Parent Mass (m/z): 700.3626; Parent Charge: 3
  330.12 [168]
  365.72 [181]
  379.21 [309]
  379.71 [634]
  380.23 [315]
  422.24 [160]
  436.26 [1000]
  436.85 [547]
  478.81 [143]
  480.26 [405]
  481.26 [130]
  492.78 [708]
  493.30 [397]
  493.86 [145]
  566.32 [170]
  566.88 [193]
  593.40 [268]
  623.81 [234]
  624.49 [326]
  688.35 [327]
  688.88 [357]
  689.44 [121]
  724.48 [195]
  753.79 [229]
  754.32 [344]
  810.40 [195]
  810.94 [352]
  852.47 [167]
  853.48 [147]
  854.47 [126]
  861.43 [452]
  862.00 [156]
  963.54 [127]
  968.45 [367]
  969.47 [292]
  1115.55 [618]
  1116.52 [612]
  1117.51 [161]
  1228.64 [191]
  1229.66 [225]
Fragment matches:
379.21  y3
480.26  y4
593.40  y5
724.48  y6
968.45  y8
1115.55  y9
1228.64  y10
330.12  b3^2
379.71  b4^2
436.26  b5^2
492.78  b6^2
566.32  b7^2
623.81  b8^2
688.35  b9^2
754.32  b10^2
810.40  b11^2
861.43  b12^2
481.26  y4 M+1
Peptide call: [TMTpro]-HGC[Carbamidomethyl]VLIFDEMITGFR
How sure: confident
Modified residues: a TMTpro tag on the N-terminus and carbamidomethylation on C3
Calculated mass: 2098.0664 Da
Error: -0.2 ppm
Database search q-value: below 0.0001
Protein match: Glutamate-1-semialdehyde aminotransferase (KY5_0147c, A0A291Q0Z0)
Protein positions: 235-249
Taxon: Streptomyces formicae
Neutral mass: 2098.066 Da

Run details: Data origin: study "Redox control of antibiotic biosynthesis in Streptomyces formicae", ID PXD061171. The sample is from Streptomyces formicae. Conditions of this sample: material: whole-cell biomass; medium: SFM agar; time: 5 days growth. The sample was digested using trypsin. Fragmentation: CID; instrument: Orbitrap Eclipse. Expect fragment mass errors of up to 0.5 m/z.